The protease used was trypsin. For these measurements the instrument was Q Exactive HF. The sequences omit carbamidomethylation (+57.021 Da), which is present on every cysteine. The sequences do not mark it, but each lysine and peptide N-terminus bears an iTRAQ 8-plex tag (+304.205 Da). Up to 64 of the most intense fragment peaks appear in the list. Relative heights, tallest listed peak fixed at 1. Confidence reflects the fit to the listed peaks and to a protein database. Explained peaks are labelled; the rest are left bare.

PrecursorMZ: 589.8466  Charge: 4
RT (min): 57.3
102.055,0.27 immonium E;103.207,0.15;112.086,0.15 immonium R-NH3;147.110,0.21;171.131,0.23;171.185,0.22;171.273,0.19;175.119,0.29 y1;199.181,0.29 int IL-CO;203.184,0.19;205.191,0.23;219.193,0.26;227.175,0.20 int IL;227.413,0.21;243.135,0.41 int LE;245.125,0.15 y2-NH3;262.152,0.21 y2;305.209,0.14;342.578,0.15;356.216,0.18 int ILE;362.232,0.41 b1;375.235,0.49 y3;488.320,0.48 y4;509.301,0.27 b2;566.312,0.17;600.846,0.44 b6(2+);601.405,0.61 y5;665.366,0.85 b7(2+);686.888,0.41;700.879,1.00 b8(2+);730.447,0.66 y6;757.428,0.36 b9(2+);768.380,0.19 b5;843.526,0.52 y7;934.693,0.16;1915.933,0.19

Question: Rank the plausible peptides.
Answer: GFGSDKEAILELIISR (99%)

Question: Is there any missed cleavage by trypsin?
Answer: After K6; 1 in total.